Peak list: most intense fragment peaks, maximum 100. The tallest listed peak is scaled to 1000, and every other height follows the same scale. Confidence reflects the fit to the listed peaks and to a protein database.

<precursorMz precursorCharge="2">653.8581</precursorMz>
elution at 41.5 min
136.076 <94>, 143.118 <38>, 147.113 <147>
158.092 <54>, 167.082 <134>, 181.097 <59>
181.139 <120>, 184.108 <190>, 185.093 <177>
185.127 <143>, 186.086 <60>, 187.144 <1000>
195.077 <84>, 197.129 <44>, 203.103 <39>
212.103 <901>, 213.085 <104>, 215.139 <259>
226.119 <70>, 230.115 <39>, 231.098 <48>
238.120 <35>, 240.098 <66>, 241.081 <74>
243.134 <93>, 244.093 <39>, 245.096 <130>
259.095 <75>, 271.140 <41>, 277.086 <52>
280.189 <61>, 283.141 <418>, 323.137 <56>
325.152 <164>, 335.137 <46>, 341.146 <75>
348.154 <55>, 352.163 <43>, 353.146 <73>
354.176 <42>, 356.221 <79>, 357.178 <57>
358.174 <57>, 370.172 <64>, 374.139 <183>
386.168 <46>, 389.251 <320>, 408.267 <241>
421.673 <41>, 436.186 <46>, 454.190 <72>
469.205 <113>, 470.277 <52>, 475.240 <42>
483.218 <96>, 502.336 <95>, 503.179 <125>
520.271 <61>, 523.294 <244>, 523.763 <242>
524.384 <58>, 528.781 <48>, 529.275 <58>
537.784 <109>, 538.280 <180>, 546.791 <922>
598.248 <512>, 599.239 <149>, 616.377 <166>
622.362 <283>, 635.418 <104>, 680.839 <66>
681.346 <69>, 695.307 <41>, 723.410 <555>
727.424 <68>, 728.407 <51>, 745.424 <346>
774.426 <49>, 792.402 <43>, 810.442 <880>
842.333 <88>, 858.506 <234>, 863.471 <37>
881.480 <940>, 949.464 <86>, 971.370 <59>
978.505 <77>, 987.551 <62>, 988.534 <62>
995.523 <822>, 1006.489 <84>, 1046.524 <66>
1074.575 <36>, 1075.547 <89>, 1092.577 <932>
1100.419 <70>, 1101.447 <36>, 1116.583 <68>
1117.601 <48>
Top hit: TLPNASTVDNIR[+6.0201]
Confidence: 0.99
PTMs: a heavy SILAC label on R12
Chemical formula: C48[13C]6H93N17O20
Calculated mass: 1305.6984 Da
Backbone bonds with an ion: 9 of 11
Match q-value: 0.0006
From protein: DNA mismatch repair protein Mlh1 (MLH1, P40692)
Protein positions: 206-217
Peaks accounted for: a2 at 187.144, y8 at 881.480, y10 at 1092.577, y10^2 at 546.791, PN internal at 212.103, y7 at 810.442, y9 at 995.523, y6 at 723.410, PNA internal at 283.141, y5 at 622.362, b2 at 215.139, y4 at 523.294, y3 at 408.267, PN-CO internal at 184.108, y10-NH3^2 at 538.280, y1 at 181.139, y10-H2O^2 at 537.784, y10-NH3 at 1075.547, y9-NH3 at 978.505, PNAS internal at 370.172, NA internal at 186.086, NA-CO internal at 158.092, b2-H2O at 197.129, y8-H2O at 863.471, y10-H2O at 1074.575

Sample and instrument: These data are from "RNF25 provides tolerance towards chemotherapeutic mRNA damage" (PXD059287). The sample material stems from Homo sapiens. Experimental condition: strain: HAP1; material: cells; dose: 5 µM; time: 4 hours; extract: diGly (ubiquitin remnant) peptide enrichment. Proteolysis: trypsin. Acquired on Q Exactive Plus with HCD.